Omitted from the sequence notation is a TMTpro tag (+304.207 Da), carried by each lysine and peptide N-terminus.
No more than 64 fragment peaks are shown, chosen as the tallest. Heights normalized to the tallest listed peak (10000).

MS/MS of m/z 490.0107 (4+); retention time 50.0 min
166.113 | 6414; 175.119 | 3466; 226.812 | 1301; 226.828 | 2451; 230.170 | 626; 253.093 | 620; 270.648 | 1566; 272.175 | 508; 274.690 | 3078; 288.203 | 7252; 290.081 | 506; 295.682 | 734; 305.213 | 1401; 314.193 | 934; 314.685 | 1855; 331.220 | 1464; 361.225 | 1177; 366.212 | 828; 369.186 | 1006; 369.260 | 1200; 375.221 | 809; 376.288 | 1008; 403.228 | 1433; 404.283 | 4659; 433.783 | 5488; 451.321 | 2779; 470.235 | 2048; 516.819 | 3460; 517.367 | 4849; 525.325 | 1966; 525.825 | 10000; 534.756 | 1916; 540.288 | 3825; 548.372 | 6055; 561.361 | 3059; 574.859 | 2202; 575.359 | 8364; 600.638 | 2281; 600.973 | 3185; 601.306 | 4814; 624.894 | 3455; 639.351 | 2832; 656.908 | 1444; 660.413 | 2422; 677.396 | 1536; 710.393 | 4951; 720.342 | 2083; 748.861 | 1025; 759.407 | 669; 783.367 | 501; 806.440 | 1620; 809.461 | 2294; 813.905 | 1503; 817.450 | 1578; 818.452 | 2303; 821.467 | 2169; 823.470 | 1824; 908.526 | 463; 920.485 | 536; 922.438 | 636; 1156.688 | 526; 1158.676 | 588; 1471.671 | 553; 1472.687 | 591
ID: REWLETTGAYDRR, probability 99%
Calculated mass: 1956.0138 Da
Bonds covered: 7 of 12
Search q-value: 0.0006
Fragment annotation: y2²⁺ 166.113, y1 175.119, b2²⁺ 295.682, cleaved tag 305.213, y2-NH3 314.193, y2 331.220, y6²⁺ 369.186, y8²⁺ 470.235, y9²⁺ 534.756, y6-NH3 720.342, y12²⁺ 748.861, b3-NH3 759.407, b11²⁺ 813.905, y8-NH3 922.438

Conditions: The peptides come from proteins digested with trypsin. Spectra from Orbitrap Fusion Lumos.